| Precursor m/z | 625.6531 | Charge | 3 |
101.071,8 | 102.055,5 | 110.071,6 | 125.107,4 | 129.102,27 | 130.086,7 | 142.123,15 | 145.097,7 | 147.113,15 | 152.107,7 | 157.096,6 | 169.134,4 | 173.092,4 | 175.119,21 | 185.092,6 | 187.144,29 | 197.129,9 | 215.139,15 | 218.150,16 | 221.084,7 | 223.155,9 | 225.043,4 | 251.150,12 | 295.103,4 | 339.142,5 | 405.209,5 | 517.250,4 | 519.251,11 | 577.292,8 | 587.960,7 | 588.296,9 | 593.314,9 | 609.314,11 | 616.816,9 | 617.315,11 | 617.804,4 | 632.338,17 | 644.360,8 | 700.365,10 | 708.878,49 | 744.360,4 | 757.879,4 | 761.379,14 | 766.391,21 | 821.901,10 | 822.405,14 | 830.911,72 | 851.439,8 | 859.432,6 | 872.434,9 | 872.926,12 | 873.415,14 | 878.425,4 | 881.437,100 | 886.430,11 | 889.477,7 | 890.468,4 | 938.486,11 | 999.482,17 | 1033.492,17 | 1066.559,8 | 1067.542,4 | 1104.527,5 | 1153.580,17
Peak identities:
175.119 y1 +R
405.209 y3 +TE
519.251 y4 +N
632.338 y5 +L
761.379 y6 +E
889.477 y7 +K
644.360 y10++ +RIE
708.878 y11++ +E
766.391 y12++ +D
830.911 y13++ +E
881.437 y14++ +T
587.960 y14+++
215.139 b2 +LT
744.360 b6
700.365 y11-NH3++
757.879 y12-NH3++
821.901 y13-H2O++
822.405 y13-NH3++
872.926 y14-NH3++
197.129 b2-H2O
187.144 a2
102.055 imm. E
588.296 y14+++ M+1
Proposed peptides: {"LTEDERIEKELNTER": 0.99}
Mods: none | Chemical formula: C77H131N23O31 | Mass error: -0.4 ppm | Share of listed intensity explained: 56% | Cleavages seen: 12 of 14 | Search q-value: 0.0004 | Source protein: Cell division control protein 53 (CDC53, Q12018) | Residues: 733-747 | Neutral mass: 1873.937 Da | Order not fixed by the main ion series: I7-E8, T13-E14

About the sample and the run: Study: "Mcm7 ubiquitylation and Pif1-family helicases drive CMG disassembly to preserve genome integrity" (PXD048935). The sample comes from Saccharomyces cerevisiae. Sample conditions: strain: W303 background; material: cell extract immunoprecipitate; time: mid S-phase; extract: IgG immunoprecipitation, gel lane cut into 40 slices. Protein cleavage by trypsin. MS used: Orbitrap Exploris 480.